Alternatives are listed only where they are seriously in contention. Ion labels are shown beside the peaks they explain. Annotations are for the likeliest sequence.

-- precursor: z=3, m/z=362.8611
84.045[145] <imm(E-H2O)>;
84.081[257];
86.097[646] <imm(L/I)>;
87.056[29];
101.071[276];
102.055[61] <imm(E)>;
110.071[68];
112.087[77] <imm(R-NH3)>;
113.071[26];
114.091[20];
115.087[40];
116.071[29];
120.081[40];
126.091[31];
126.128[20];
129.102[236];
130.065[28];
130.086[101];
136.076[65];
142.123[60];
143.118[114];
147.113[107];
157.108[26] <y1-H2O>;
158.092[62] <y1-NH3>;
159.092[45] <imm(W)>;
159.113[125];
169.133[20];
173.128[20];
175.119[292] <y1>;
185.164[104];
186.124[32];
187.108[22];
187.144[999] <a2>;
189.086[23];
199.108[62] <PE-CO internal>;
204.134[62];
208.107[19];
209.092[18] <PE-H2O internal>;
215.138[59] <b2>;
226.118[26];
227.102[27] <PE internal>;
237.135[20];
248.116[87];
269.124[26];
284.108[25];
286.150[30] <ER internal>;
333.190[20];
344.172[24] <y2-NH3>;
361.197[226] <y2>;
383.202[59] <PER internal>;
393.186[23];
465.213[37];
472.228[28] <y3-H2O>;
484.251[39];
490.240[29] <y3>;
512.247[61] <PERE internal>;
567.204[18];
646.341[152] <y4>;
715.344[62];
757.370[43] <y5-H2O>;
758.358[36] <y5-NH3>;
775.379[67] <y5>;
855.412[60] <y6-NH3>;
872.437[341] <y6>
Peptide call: TLPEREWR (prob. 0.99)
Modifications: none; Theoretical neutral mass: 1085.5618 Da; Matched intensity: 61%; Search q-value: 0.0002; Protein match: 3-dehydroquinate synthase (aroB, A0A0B6AKB6); Position in protein: 172-179; Measured neutral mass: 1085.561 Da; Residues the ladder does not order: T1-L2

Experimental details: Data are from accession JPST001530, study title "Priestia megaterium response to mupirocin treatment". Taxonomy: Priestia megaterium NBRC 15308 = ATCC 14581. Recorded for this sample: strain: NBRC 15308 (ATCC 14581). enzyme=trypsin. Acquired on Q Exactive.